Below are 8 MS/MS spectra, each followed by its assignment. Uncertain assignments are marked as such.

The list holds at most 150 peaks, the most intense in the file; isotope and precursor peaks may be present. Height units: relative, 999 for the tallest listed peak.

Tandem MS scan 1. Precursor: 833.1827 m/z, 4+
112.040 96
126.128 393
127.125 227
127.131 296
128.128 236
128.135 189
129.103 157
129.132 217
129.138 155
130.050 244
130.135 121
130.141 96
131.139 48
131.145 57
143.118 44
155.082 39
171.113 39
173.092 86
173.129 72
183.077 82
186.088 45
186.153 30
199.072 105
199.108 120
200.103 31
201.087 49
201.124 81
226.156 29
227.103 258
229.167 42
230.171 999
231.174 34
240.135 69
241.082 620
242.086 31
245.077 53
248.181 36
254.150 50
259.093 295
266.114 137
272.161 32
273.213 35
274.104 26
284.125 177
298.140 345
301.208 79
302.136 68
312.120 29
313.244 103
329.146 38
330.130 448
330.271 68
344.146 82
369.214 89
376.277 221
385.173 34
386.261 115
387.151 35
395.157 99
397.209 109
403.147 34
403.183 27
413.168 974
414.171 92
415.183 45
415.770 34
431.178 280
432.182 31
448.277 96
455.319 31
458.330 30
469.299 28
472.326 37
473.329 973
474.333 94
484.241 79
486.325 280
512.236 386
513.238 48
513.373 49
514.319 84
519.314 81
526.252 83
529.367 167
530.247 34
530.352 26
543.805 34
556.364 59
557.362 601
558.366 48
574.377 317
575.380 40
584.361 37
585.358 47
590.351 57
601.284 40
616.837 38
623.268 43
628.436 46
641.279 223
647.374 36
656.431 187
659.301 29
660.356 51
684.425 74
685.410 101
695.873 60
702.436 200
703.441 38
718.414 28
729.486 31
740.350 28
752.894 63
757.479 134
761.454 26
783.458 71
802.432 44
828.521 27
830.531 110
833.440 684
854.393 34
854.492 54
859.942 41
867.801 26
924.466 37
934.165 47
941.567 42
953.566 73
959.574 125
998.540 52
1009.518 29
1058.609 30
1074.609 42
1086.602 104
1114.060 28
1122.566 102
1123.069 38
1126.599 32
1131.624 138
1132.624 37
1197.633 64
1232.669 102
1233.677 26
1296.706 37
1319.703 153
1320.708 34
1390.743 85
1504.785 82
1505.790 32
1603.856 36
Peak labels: tag reporter (126.128), tag reporter (127.125), tag reporter (127.131), tag reporter (128.128), tag reporter (128.135), tag reporter (129.132), tag reporter (129.138), tag reporter (130.135), tag reporter (130.141), tag reporter (131.139), tag reporter (131.145), tag ion (230.171), tag ion iso1 (231.174), y1 (376.277), y2-H2O (455.319), y2 (473.329), y2 iso1 (474.333), y3-H2O (556.364), y3-H2O iso1 (557.362), y3-H2O iso2 (558.366), y3 (574.377), y3 iso1 (575.380), y5-H2O (684.425), y5-NH3 (685.410), y5 (702.436), y5 iso1 (703.441)
Best hit: [TMT6plex]-K[TMT6plex]SSNASMGGSGAGSSGGGASTSAASRGATPK[TMT6plex] at M+1
Confidence: 0.25
Competing matches: [TMT6plex]-ASTPSK[TMT6plex]DSNTSQSTASSTPTTSAGPGSK[TMT6plex] at M+2 0.20; [TMT6plex]-ASTPSK[TMT6plex]DSN[Deamidated]TSQSTASSTPTTSAGPGSK[TMT6plex] at M+1 0.10

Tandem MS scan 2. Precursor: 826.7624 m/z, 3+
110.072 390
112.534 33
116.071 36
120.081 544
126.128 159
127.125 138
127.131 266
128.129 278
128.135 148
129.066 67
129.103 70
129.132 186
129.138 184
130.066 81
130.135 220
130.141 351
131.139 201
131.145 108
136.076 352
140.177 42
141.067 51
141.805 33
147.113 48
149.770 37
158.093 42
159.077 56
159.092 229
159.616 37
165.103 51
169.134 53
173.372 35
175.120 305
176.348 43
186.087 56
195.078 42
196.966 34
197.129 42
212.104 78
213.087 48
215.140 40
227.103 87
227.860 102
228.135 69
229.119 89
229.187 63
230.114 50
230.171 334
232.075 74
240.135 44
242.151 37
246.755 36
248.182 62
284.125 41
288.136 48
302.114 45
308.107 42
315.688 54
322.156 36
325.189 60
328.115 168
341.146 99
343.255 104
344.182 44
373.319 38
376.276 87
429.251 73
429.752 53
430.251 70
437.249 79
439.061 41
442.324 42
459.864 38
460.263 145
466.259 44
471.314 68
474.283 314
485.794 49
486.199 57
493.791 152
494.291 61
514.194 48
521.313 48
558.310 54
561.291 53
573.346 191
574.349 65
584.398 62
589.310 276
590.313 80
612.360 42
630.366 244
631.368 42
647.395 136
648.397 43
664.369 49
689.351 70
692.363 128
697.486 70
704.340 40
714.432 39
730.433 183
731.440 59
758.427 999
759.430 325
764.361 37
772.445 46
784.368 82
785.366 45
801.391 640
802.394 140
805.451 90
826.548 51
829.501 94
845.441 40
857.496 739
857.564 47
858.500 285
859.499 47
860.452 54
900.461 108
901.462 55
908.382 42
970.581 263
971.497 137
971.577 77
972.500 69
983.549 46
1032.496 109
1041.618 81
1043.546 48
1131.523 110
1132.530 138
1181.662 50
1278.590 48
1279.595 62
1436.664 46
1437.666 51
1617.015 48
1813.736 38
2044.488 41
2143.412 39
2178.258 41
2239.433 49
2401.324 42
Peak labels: imm(F) (120.081), tag reporter (126.128), tag reporter (127.125), tag reporter (127.131), tag reporter (128.129), tag reporter (128.135), internal AG (129.066), tag reporter (129.132), tag reporter (129.138), tag reporter (130.135), tag reporter (130.141), tag reporter (131.139), tag reporter (131.145), internal GT-H2O (141.067), y1-NH3 (158.093), internal GT (159.077), imm(W) (159.092), internal VP-CO (169.134), y1 (175.120), internal GQ (186.087), internal VP (197.129), internal AGT-H2O (212.104), internal PD (213.087), internal QV (228.135), internal AGT (230.114), tag ion (230.171), internal C[Carbamidomethyl]A (232.075), internal IAG (242.151), internal DW (302.114), internal FC[Carbamidomethyl] (308.107), internal PDD (328.115), b2 (460.263), y3 (474.283), internal PDDW (514.194), b3 (573.346), b3 iso1 (574.349), y4 (589.310), y4 iso1 (590.313), b4-H2O (612.360), b4 (630.366), b4 iso1 (631.368), y5 (704.340), a5 (730.433), a5 iso1 (731.440), b5 (758.427), b5 iso1 (759.430), y6-NH3 (784.368), y6-NH3 iso1 (785.366), y6 (801.391), y6 iso1 (802.394), a6 (829.501), b6 (857.496), b6 iso1 (858.500), b6 iso2 (859.499), y7 (900.461), y7 iso1 (901.462), b7 (970.581), y8 (971.497), b7 iso1 (971.577), y8 iso1 (972.500), b8 (1041.618), y9 (1131.523), y9 iso1 (1132.530), y10 (1278.590), y10 iso1 (1279.595), y12 (1436.664), y12 iso1 (1437.666)
Best hit: [TMT6plex]-TELGQVIAGTFC[Carbamidomethyl]AVPDDWLR at M+1
Confidence: 0.99
Competing matches: none
Bonds covered: 16 of 19 | Residues the ladder does not order: T1-E2, G9-T10, W18-L19

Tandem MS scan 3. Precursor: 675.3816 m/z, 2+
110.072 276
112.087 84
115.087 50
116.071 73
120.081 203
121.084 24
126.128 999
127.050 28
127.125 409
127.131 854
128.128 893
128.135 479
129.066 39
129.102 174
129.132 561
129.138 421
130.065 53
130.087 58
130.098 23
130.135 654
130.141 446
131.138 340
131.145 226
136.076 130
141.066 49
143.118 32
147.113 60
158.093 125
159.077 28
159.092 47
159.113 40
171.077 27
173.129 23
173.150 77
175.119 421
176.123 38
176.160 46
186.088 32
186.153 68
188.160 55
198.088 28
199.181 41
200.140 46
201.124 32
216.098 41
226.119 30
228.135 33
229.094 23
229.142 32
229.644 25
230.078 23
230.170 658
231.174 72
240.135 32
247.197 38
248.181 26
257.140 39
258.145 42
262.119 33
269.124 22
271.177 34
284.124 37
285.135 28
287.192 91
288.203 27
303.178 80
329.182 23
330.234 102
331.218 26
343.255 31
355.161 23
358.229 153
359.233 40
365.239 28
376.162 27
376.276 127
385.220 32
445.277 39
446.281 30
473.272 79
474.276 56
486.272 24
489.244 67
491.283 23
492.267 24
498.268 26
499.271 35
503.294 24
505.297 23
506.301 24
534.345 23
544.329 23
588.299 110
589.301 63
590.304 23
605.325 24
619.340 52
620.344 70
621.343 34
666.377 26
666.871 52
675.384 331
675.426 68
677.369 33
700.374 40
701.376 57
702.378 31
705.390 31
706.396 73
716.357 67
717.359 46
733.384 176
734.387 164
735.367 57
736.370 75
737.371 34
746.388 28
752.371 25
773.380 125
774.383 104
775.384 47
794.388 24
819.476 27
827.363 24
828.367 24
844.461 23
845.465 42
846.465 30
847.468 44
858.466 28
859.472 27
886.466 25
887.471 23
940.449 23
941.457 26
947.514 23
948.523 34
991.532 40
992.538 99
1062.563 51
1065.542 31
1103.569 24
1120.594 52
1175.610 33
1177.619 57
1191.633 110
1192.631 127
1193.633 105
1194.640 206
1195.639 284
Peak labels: imm(R-NH3) (112.087), imm(F) (120.081), imm(F) iso1 (121.084), tag reporter (126.128), tag reporter (127.125), tag reporter (127.131), tag reporter (128.128), tag reporter (128.135), tag reporter (129.132), tag reporter (129.138), tag reporter (130.135), tag reporter (130.141), tag reporter (131.138), tag reporter (131.145), y1-NH3 (158.093), y1 (175.119), y1 iso1 (176.123), tag ion (230.170), tag ion iso1 (231.174), y2-NH3 (271.177), y2 (288.203), internal NIT (329.182), a1 (330.234), b1 (358.229), b1 iso1 (359.233), internal FNN (376.162), y3-NH3 (385.220), y4-NH3 (486.272), internal FNNI (489.244), y4 (503.294), b2 (505.297), b2 iso1 (506.301), b3 (619.340), b3 iso1 (620.344), b3 iso2 (621.343), a4 (705.390), a4 iso1 (706.396), b4-NH3 (716.357), b4-NH3 iso1 (717.359), b4 (733.384), b4 iso1 (734.387), y7 (844.461), y7 iso1 (845.465), y7 iso2 (846.465), b6 (947.514), b6 iso1 (948.523), y8 (991.532), y8 iso1 (992.538)
Best hit: [TMT6plex]-QFNNITNLR at M+1
Confidence: 0.99
Competing matches: none
Bonds covered: 8 of 8 | Organism: Drosophila melanogaster | Residues the ladder does not order: none

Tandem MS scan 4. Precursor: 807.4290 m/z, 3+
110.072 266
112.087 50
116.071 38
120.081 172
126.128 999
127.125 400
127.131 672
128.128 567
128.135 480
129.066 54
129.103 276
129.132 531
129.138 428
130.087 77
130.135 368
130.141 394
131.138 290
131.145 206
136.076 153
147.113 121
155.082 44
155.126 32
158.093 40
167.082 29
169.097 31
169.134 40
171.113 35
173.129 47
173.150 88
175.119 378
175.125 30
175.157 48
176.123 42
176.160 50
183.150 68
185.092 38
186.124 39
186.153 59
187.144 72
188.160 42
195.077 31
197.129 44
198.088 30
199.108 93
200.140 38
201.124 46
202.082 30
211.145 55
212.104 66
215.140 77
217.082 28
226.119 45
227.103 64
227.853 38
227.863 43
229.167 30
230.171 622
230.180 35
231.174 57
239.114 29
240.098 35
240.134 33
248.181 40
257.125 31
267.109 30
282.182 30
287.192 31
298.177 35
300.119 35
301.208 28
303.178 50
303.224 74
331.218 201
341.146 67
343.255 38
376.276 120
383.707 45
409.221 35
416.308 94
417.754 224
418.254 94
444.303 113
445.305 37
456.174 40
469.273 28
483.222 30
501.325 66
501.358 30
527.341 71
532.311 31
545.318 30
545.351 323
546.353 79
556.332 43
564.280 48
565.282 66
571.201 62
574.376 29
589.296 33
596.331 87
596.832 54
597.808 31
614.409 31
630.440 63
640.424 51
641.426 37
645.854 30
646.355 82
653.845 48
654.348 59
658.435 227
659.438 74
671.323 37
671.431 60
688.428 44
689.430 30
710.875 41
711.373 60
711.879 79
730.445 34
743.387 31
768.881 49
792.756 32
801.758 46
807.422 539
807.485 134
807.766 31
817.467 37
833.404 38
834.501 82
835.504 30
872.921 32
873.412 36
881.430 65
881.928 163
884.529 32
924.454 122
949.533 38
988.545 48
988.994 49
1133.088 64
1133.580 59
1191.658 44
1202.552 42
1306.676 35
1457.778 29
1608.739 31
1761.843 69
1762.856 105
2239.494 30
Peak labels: imm(R-NH3) (112.087), tag reporter (126.128), tag reporter (127.125), tag reporter (127.131), tag reporter (128.128), tag reporter (128.135), tag reporter (129.132), tag reporter (129.138), tag reporter (130.135), tag reporter (130.141), tag reporter (131.138), tag reporter (131.145), y1-NH3 (158.093), y1 (175.119), y1 iso1 (176.123), tag ion (230.171), tag ion iso1 (231.174), a1 (303.224), b1 (331.218), internal PEN (341.146), a2 (416.308), y5^2 (417.754), y5^2 iso1 (418.254), b2 (444.303), b2 iso1 (445.305), internal PEND (456.174), b3-H2O (527.341), b3 (545.351), b3 iso1 (546.353), internal PENDD (571.201), y8^2 (596.331), y8^2 iso1 (596.832), a4 (630.440), b4-H2O (640.424), b4-H2O iso1 (641.426), y9^2 (653.845), y9^2 iso1 (654.348), b4 (658.435), b4 iso1 (659.438), y4-NH3 (730.445), y5-NH3 (817.467), y5 (834.501), y5 iso1 (835.504), y13-NH3^2 (872.921), y13^2 (881.430), y13^2 iso1 (881.928), b6 (884.529), y6 (949.533), y8 (1191.658), y9 (1306.676), y13 (1761.843), y13 iso1 (1762.856)
Best hit: [TMT6plex]-TITLPENDDELDSNTK[TMT6plex]R at M+1
Confidence: 0.98
Competing matches: none
Bonds covered: 10 of 16 | Organism: Drosophila melanogaster | Residues the ladder does not order: P5-E6, N7-D8, E10-L11, S13-K16

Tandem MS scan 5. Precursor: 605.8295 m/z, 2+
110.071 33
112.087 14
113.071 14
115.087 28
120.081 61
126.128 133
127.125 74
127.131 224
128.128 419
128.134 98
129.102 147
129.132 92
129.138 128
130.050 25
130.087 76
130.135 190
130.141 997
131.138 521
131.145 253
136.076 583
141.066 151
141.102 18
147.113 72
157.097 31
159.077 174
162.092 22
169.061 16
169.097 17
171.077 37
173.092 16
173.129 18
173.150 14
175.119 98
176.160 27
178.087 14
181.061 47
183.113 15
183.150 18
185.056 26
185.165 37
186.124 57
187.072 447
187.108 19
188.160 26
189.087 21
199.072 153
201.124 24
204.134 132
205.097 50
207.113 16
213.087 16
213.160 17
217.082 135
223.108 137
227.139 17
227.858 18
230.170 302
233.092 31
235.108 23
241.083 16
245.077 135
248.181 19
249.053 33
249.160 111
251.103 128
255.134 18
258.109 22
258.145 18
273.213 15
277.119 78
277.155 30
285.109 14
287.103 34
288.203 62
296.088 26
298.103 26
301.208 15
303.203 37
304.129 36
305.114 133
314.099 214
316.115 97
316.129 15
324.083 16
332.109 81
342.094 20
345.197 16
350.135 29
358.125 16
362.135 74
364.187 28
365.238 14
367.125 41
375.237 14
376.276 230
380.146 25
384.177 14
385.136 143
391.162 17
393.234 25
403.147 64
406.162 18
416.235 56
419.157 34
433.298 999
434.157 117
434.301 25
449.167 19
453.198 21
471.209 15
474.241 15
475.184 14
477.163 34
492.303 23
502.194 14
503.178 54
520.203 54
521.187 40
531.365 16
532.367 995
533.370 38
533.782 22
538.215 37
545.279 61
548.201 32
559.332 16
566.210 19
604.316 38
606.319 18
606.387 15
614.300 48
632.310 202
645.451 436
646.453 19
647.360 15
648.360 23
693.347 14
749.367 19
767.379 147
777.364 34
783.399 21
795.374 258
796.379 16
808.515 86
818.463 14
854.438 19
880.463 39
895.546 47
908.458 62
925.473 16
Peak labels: tag reporter (126.128), tag reporter (127.125), tag reporter (127.131), tag reporter (128.128), tag reporter (128.134), internal VG-CO (129.102), tag reporter (129.132), tag reporter (129.138), tag reporter (130.135), tag reporter (130.141), tag reporter (131.138), tag reporter (131.145), imm(Y) (136.076), internal VG (157.097), a2 (159.077), b2-H2O (169.061), internal IV-CO (185.165), b2 (187.072), internal ES-CO (189.087), internal ES-H2O (199.072), internal IV (213.160), internal ES (217.082), internal SY-CO (223.108), tag ion (230.170), internal SY-H2O (233.092), internal DE (245.077), internal YI-CO (249.160), internal SY (251.103), internal YI (277.155), b3-H2O (298.103), internal DES-H2O (314.099), b3 (316.115), internal DES (332.109), internal ESY-H2O (362.135), internal SYI (364.187), y1 (376.276), internal ESY (380.146), b4-H2O (385.136), b4 (403.147), y2 (433.298), y2 iso1 (434.301), y3 (532.367), y3 iso1 (533.370), a5 (538.215), b5-H2O (548.201), b5 (566.210), y4 (645.451), y4 iso1 (646.453), y5 (808.515), y6 (895.546)
Best hit: ADESYIVGK[TMT6plex]
Confidence: 0.99
Competing matches: none
Bonds covered: 7 of 8 | Organism: Drosophila melanogaster | Residues the ladder does not order: A1-D2

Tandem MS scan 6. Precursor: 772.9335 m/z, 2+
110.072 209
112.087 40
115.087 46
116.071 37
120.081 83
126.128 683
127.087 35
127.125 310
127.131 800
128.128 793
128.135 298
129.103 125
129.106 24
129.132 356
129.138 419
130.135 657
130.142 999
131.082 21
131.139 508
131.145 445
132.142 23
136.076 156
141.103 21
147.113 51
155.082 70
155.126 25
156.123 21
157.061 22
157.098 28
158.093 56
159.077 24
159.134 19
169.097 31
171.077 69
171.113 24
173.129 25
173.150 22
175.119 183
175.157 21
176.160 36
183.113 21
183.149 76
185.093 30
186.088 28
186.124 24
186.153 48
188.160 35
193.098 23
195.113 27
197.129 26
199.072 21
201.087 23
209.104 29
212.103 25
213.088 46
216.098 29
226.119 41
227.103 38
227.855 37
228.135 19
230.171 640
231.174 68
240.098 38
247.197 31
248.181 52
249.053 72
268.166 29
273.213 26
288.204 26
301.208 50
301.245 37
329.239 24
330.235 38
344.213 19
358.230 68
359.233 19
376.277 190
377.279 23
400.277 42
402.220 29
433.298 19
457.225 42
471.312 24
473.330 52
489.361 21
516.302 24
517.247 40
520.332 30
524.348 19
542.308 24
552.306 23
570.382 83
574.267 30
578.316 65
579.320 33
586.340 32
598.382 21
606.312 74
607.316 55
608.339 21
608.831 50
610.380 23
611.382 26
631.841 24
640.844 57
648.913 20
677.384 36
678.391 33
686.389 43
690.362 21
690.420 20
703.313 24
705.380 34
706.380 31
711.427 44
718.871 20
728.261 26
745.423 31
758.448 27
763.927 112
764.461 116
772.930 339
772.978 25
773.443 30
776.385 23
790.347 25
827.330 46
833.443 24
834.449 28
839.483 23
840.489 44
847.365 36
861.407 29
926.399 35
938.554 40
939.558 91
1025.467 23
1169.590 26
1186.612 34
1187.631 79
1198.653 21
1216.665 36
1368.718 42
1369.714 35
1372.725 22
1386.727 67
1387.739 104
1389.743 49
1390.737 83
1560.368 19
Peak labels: tag reporter (126.128), tag reporter (127.125), tag reporter (127.131), tag reporter (128.128), tag reporter (128.135), tag reporter (129.132), tag reporter (129.138), tag reporter (130.135), tag reporter (130.142), tag reporter (131.139), tag reporter (131.145), tag reporter iso1 (132.142), tag ion (230.171), tag ion iso1 (231.174), a1 (273.213), b1 (301.208), y1 (376.277), y1 iso1 (377.279), b2 (400.277), b3 (471.312), y2 (473.330), y3 (570.382), b4 (586.340), precursor-NH3^2 (763.927), b6 (861.407)
Best hit: [TMT6plex]-AVADDC[Carbamidomethyl]IPPK[TMT6plex] at M+1
Confidence: 0.90
Competing matches: none
Bonds covered: 8 of 9 | Residues the ladder does not order: D5-C6

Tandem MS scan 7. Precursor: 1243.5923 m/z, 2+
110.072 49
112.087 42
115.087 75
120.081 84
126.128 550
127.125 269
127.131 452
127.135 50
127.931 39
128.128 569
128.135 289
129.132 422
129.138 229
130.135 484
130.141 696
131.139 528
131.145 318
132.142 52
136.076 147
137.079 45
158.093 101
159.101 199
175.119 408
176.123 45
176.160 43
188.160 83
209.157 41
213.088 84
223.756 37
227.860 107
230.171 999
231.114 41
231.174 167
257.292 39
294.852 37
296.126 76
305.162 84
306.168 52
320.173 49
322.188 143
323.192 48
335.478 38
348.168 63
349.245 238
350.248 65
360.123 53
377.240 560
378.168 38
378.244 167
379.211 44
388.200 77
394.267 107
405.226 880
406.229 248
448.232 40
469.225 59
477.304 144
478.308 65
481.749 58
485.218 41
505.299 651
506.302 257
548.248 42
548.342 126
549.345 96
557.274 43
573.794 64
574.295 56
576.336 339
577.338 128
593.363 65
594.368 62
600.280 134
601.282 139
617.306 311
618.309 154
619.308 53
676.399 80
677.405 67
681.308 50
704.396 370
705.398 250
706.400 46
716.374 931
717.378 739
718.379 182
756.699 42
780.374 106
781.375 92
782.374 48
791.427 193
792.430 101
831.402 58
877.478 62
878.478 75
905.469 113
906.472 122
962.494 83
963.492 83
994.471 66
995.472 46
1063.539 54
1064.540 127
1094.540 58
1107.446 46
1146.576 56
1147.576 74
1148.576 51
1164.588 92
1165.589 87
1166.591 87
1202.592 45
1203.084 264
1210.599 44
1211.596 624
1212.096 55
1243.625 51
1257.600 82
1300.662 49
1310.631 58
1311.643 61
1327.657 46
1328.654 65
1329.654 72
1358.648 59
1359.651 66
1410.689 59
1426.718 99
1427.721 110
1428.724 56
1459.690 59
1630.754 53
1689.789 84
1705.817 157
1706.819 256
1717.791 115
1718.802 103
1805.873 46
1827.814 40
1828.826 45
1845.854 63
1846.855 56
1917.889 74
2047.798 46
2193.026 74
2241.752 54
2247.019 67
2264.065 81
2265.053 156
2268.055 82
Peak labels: imm(R-NH3) (112.087), imm(F) (120.081), tag reporter (126.128), tag reporter (127.125), tag reporter (127.131), tag reporter (127.135), tag reporter (128.128), tag reporter (128.135), tag reporter (129.132), tag reporter (129.138), tag reporter (130.135), tag reporter (130.141), tag reporter (131.139), tag reporter (131.145), tag reporter iso1 (132.142), imm(Y) (136.076), y1-NH3 (158.093), y1 (175.119), y1 iso1 (176.123), tag ion (230.171), tag ion iso1 (231.174), y2-NH3 (305.162), y2 (322.188), y2 iso1 (323.192), a1 (349.245), a1 iso1 (350.248), internal PDM[Oxidation] (360.123), b1 (377.240), internal VYD (378.168), b1 iso1 (378.244), y3-CH4SO (405.226), y3-CH4SO iso1 (406.229), y3 (469.225), a2 (477.304), a2 iso1 (478.308), b2 (505.299), b2 iso1 (506.302), a3 (548.342), a3 iso1 (549.345), b3 (576.336), b3 iso1 (577.338), y5-CH4SO (617.306), y5-CH4SO iso1 (618.309), y5-CH4SO iso2 (619.308), a4 (676.399), a4 iso1 (677.405), y5 (681.308), b4 (704.396), b4 iso1 (705.398), b4 iso2 (706.400), y6-CH4SO (716.374), y6-CH4SO iso1 (717.378), y6-CH4SO iso2 (718.379), y6 (780.374), y6 iso1 (781.375), y6 iso2 (782.374), b5 (791.427), b5 iso1 (792.430), y7-CH4SO (831.402), a6 (877.478), a6 iso1 (878.478), b6 (905.469), b6 iso1 (906.472), b7 (962.494), b7 iso1 (963.492), y8-CH4SO (994.471), y8-CH4SO iso1 (995.472), b8 (1063.539), b8 iso1 (1064.540), b9-H2O (1146.576), b9-H2O iso1 (1147.576), b9-H2O iso2 (1148.576), b9 (1164.588), b9 iso1 (1165.589), b9 iso2 (1166.591), precursor-CH4SO^2 (1210.599), b10-NH3 (1310.631), b10-NH3 iso1 (1311.643), b10 (1327.657), b10 iso1 (1328.654), b10 iso2 (1329.654), b11 (1426.718), b11 iso1 (1427.721), b11 iso2 (1428.724)
Best hit: [TMT6plex]-FQAQSNGTTYVYDVPDM[Oxidation]FR at M+2
Confidence: 0.99
Competing matches: none
Bonds covered: 16 of 18 | Organism: Drosophila melanogaster | Residues the ladder does not order: Y12-D13, P15-D16

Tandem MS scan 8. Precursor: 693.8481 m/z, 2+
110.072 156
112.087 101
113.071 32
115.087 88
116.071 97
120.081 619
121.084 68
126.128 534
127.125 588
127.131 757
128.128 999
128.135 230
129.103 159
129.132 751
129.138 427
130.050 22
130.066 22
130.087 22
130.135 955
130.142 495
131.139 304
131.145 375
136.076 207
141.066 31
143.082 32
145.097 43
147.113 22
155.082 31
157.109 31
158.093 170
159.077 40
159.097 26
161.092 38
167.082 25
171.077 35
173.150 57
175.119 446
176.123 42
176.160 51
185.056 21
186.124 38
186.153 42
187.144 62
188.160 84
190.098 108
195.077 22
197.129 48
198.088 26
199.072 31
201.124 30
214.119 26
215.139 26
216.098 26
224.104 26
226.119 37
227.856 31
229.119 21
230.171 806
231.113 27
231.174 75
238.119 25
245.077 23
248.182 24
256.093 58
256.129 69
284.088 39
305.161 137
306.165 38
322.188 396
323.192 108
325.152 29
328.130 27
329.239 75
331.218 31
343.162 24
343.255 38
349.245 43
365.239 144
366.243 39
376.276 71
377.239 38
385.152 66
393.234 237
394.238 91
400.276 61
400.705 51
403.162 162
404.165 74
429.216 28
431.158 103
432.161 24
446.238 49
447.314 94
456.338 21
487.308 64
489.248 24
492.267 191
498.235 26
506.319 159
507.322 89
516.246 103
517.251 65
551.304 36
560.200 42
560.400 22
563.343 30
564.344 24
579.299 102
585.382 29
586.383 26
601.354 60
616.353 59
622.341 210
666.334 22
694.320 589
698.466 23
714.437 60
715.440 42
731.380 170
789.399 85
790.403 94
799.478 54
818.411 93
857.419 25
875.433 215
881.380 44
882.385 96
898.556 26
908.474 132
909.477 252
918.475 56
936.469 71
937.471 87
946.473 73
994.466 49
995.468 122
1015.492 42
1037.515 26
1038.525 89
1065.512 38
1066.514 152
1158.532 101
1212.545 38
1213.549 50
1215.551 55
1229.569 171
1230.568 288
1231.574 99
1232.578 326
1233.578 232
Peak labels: imm(R-NH3) (112.087), imm(F) (120.081), imm(F) iso1 (121.084), tag reporter (126.128), tag reporter (127.125), tag reporter (127.131), tag reporter (128.128), tag reporter (128.135), tag reporter (129.132), tag reporter (129.138), tag reporter (130.135), tag reporter (130.142), tag reporter (131.139), tag reporter (131.145), imm(Y) (136.076), y1-H2O (157.109), y1-NH3 (158.093), y1-NH3 iso1 (159.097), y1 (175.119), y1 iso1 (176.123), tag ion (230.171), tag ion iso1 (231.174), internal GD[Dehydrated]E (284.088), y2-NH3 (305.161), y2-NH3 iso1 (306.165), y2 (322.188), y2 iso1 (323.192), a1 (365.239), a1 iso1 (366.243), b1 (393.234), b1 iso1 (394.238), internal GD[Dehydrated]EF (431.158), internal GD[Dehydrated]EF iso1 (432.161), b2 (506.319), b2 iso1 (507.322), b3 (563.343), b5 (789.399), y7 (881.380), a6 (908.474), b6 (936.469), y8 (994.466), a7 (1037.515), b7 (1065.512)
Best hit: [TMT6plex]-YIGD[Dehydrated]EFEFR
Confidence: 0.80
Competing matches: [TMT6plex]-YIGDE[Dehydrated]FEFR 0.10
The doubt is over which residue is modified.

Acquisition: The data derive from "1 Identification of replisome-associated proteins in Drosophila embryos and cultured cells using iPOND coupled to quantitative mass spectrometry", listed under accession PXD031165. The biological source of the sample is Drosophila melanogaster. The sample: extract: iPOND streptavidin pull-down of EdU-labelled nascent chromatin; multiplexed conditions: EdU pulse and thymidine chase replicates. The proteins had been digested by trypsin. Which fragmentation method? HCD.